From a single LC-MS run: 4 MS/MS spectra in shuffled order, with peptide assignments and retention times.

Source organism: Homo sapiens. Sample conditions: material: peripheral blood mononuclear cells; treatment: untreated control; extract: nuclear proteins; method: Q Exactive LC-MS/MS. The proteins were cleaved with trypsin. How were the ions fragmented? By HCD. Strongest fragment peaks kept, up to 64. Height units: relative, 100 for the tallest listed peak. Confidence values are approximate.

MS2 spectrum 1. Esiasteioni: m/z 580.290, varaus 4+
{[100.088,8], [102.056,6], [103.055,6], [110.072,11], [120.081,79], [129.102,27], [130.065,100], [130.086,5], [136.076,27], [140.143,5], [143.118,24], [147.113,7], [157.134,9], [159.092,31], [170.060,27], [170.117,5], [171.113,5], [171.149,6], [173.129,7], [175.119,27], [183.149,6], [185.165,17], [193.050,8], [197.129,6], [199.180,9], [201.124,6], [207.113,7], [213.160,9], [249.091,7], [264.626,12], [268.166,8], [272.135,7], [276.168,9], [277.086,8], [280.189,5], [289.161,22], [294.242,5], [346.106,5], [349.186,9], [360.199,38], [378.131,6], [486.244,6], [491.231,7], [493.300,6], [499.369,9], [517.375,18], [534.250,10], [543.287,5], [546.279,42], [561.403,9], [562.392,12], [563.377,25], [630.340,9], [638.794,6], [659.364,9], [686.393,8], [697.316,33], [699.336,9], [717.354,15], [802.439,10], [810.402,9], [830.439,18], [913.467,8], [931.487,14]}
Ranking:
- DRLSASSLTM(+15.99)ESFAFLWAGGR: 0.90
Assignments: {"immonium E": 102.056, "immonium F": 120.081, "immonium W": 159.092, "y1": 175.119, "b2": 272.135, "y3": 289.161, "y4": 360.199, "internal TM(+15.99)E": 378.131, "b5": 543.287, "y5": 546.279, "b12-H2O++": 638.794, "y6": 659.364, "b7-H2O": 699.336, "b7": 717.354, "a8": 802.439, "b8": 830.439, "b9-H2O": 913.467, "b9": 931.487}
RT (min): 216.0

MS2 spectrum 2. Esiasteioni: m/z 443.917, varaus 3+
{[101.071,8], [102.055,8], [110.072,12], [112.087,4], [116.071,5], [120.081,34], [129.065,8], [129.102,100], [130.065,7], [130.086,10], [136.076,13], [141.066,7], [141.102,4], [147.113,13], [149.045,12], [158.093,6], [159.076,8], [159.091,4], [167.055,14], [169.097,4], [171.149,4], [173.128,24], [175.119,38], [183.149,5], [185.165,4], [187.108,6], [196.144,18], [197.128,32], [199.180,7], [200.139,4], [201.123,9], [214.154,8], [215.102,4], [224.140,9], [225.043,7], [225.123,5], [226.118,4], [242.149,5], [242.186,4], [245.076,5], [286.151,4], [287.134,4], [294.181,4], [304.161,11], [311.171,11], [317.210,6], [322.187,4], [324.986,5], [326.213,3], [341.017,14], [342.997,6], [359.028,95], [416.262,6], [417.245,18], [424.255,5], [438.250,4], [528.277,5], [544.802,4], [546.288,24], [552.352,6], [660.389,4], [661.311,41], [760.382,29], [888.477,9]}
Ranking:
- QLSLKVDELER: 0.99
Assignments: {"a1": 101.071, "immonium E": 102.055, "immonium R-NH3": 112.087, "y1-NH3": 158.093, "y1": 175.119, "a2": 214.154, "b2-H2O": 224.140, "b2-NH3": 225.123, "b2": 242.149, "y2-H2O": 286.151, "y2-NH3": 287.134, "y2": 304.161, "b3-H2O": 311.171, "b6-H2O++": 326.213, "y3": 417.245, "b4-H2O": 424.255, "y4-H2O": 528.277, "y9++": 544.802, "y4": 546.288, "b5-H2O": 552.352, "y5": 661.311, "y6": 760.382, "y7": 888.477}
RT (min): 64.6

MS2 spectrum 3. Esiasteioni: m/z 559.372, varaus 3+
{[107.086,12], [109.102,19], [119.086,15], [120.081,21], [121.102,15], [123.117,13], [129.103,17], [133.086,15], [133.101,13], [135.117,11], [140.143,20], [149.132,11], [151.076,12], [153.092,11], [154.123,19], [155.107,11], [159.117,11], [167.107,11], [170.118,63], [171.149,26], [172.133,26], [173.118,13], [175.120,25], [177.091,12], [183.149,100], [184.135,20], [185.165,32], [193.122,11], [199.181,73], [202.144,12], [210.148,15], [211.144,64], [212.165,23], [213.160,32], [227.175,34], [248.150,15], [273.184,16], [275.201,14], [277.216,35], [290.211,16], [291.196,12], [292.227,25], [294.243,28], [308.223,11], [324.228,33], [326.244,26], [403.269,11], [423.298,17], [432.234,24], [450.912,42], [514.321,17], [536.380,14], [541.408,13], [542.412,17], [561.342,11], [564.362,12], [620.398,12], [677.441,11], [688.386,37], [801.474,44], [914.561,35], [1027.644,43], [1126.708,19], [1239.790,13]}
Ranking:
- LIPIIVLLLQKAWR: 0.99
Assignments: {"y1": 175.120, "a2": 199.181, "b2": 227.175, "b3": 324.228, "internal IIV": 326.244, "internal PIIV": 423.298, "y3": 432.234, "y8++": 514.321, "internal PIIVL": 536.380, "y10++": 620.398, "y5": 688.386, "y6": 801.474, "y7": 914.561, "y8": 1027.644, "y9": 1126.708, "y10": 1239.790}
RT (min): 233.2

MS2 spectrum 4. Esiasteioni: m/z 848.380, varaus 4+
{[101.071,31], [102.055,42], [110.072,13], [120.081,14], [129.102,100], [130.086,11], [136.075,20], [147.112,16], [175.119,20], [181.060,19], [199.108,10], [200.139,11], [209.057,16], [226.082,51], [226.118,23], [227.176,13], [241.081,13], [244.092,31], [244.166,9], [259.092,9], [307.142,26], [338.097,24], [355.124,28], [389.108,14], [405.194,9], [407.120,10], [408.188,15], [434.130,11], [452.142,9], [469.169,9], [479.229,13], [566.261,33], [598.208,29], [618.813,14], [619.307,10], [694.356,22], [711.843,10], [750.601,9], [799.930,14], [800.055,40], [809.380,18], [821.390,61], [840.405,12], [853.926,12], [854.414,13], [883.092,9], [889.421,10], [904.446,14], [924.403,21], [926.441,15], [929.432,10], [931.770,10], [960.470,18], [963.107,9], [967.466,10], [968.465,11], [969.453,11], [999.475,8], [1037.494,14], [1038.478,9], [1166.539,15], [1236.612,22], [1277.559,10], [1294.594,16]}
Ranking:
- (-17.03)-QNENEEENLDKEQTGNLKQELDDKSATC(+57.02)K: 0.90
Assignments: {"immonium Q": 101.071, "immonium E": 102.055, "y1-H2O": 129.102, "y1-NH3": 130.086, "y1": 147.112, "b2-NH3": 209.057, "b2": 226.082, "y2": 307.142, "b3-NH3": 338.097, "b3": 355.124, "y7++": 405.194, "y3": 408.188, "b4-NH3": 452.142, "b4": 469.169, "y4": 479.229, "y5": 566.261, "b5": 598.208, "y6": 694.356, "y12++": 711.843, "y7": 809.380, "y15++": 853.926, "y16++": 904.446, "y8": 924.403, "y24+++": 931.770, "y17++": 968.465, "y9": 1037.494, "y10": 1166.539, "y11-NH3": 1277.559, "y11": 1294.594}
RT (min): 58.5